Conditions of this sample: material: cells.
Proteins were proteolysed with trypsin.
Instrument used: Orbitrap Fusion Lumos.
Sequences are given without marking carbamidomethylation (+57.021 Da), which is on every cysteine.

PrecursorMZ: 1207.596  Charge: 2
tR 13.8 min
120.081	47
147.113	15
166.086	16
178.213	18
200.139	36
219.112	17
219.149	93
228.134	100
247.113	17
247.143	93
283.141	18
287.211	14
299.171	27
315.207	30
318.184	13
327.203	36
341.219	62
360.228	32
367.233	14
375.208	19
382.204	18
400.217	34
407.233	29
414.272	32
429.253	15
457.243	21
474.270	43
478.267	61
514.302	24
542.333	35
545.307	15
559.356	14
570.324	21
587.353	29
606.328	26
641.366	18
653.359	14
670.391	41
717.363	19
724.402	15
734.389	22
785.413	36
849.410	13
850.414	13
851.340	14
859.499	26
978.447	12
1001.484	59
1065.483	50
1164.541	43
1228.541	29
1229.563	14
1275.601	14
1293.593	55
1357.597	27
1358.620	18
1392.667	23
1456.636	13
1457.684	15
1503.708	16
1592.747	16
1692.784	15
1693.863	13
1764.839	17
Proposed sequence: FVLNLATAQVEYSEDQQAM[+15.9949]LK
Probability: 99%
Alternative assignments: none
Modifications: oxidation on M19
Formula: C106H168N26O36S
Calculated mass: 2413.1835 Da
Bonds covered: 15 of 20
Observed mass: 2413.177 Da
Stretches of unproven order: F1-V2, A6-Q9, M19-L20
Annotation:
- 120.081: imm. F
- 147.113: y1
- 219.149: a2
- 247.143: b2
- 299.171: int NLA
- 327.203: int VLN
- 341.219: int LNL
- 360.228: b3
- 400.217: int NLAT
- 407.233: y3
- 414.272: y4-CH4SO
- 457.243: b4-NH3
- 474.270: b4
- 478.267: y4
- 559.356: a5
- 570.324: b5-NH3
- 587.353: b5
- 606.328: y5
- 641.366: b6-NH3
- 717.363: y6-NH3
- 734.389: y6
- 785.413: y7-CH4SO
- 849.410: y7
- 850.414: y7+i
- 978.447: y8
- 1001.484: y9-CH4SO
- 1065.483: y9
- 1228.541: y10
- 1293.593: y11-CH4SO
- 1357.597: y11
- 1392.667: y12-CH4SO
- 1456.636: y12